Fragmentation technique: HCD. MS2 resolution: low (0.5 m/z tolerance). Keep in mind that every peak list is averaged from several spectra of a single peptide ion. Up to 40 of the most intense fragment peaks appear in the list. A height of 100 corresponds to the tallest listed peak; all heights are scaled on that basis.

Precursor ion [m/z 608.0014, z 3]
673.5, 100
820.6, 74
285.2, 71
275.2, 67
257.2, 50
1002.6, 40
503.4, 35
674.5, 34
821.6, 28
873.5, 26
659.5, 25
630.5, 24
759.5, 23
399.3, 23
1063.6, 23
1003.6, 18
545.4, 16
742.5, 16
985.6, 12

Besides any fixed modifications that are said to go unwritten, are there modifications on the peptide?
Negative.

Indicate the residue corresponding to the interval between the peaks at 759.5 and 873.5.
Gap: 114.0 | Match: asparagine (N) | Residue mass: 114.0

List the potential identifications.
HFILFTNEFGLIDKK
Posterior probability: 99%

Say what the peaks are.
a2 = 257.2, y2 = 275.2, b2 = 285.2, y4 = 503.4, a5 = 630.5, y6 = 673.5, y6 isotope = 674.5, b6-NH3 = 742.5, b6 = 759.5, y7 = 820.6, y7 isotope = 821.6, b7 = 873.5, b8-NH3 = 985.6, b8 = 1002.6, b8 isotope = 1003.6, y9 = 1063.6

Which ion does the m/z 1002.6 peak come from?
m/z 1002.6 is assigned as b8, that is, the first 8 residues (HFILFTNE), charge 1+.

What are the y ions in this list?
y2, y4, y6, y7 and y9.

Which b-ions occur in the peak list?
b2, b6, b7 and b8.